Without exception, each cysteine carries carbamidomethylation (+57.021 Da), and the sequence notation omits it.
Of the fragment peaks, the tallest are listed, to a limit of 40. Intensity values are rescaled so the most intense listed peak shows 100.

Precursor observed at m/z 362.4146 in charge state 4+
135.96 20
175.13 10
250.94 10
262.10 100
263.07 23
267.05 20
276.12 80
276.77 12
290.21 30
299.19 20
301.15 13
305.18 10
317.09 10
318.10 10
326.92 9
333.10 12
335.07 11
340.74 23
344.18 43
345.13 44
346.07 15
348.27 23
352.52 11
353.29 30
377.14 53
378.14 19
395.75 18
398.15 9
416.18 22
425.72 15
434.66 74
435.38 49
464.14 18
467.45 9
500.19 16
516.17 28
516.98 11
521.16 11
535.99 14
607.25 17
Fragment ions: 135.96 (imm. Y); 175.13 (y1); 262.10 (y2); 290.21 (b5(2+) or y7(3+)); 301.15 (b3); 377.14 (y3); 378.14 (y3 isotope); 398.15 (b4-18); 416.18 (b4); 425.72 (b7(2+) or y7-18(2+)); 434.66 (y7(2+)); 516.17 (y8(2+)); 535.99 (b9(2+))
Call: GSRDYDRGYDSR
Confidence in the match: 99%
Modified residues: none; Elemental formula: C58H87N21O23; Theoretical neutral mass: 1445.6284 Da; Share of listed intensity explained: 42%; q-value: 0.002; Source protein: Eukaryotic translation initiation factor 4B (Eif4b, Q8BGD9); Residues: 262-273

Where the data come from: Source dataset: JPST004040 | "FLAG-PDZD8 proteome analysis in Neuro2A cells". Sample species: Mus musculus. The study identifies proteins that co-purify with PDZD8 in mouse Neuro2A neuroblastoma cells. FLAG-PDZD8 complexes were immunopurified from cells stably expressing FLAG-PDZD8 or a control vector, separated by SDS-PAGE, and analysed by shotgun proteomics. Peptides found in the control were subtracted from those in the FLAG-PDZD8 sample. Peptides were generated by digestion with trypsin. Acquisition was done on LTQ Orbitrap. Low-resolution MS/MS; allow 0.5 m/z on fragment masses.